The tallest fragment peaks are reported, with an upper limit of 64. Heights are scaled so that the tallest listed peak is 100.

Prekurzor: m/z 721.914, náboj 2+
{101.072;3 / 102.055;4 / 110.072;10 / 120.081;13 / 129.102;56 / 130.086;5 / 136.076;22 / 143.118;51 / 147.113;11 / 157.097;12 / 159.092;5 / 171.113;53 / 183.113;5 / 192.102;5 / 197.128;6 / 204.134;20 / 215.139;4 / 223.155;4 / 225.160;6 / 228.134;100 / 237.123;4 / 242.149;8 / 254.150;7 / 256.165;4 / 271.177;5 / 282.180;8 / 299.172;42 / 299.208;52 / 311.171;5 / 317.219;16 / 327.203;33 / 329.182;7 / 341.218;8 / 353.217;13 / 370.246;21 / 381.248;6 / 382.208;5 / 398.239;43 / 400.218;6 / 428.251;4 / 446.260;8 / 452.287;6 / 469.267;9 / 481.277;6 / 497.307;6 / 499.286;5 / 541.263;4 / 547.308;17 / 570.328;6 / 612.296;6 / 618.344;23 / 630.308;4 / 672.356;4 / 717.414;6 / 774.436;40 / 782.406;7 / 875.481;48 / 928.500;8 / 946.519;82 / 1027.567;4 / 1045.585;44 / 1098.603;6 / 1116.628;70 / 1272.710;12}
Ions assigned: 147.11 y(1) | 204.13 y(2) | 317.22 y(3) | 446.26 y(4) | 547.31 y(5) | 618.34 y(6) | 717.41 y(7) | 774.44 y(8) | 875.48 y(9) | 946.52 y(10) | 1045.59 y(11) | 1116.63 y(12) | 1272.71 y(14) | 171.11 b(2) | 228.13 b(3) | 327.20 b(4) | 398.24 b(5) | 497.31 b(6) | 129.10 y(1)-18 | 130.09 y(1)-17 | 299.21 y(3)-18 | 428.25 y(4)-18 | 928.50 y(10)-18 | 143.12 a(2) | 370.25 a(5) | 157.10 int(VG) | 242.15 int(AVA) | 256.17 int(VGV) | 329.18 int(VATG) | 341.22 int(VAVA) | 102.06 immonium E
Best hit: AVGVAVATGVATEIGK
Estimated probability: 0.99
Also possible: n/a
Modifications: none; Chemical formula: C63H111N17O21; Monoisotopic mass: 1441.8140 Da; Explained intensity: 78%; Bonds covered: 14 of 15; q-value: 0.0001; From protein: Calcium-transporting ATPase (atp2a1l, A0A2R8RK22); Location: 219-234; Measured neutral mass: 1441.813 Da; Stretches of unproven order: A1-V2

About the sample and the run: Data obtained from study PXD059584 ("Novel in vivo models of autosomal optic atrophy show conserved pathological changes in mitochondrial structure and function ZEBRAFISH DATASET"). The sample was taken from Danio rerio. Conditions of this sample: material: larval heads. Protease: trypsin. MS instrument: Q Exactive. Note that fragments of known charge are reported as if singly charged.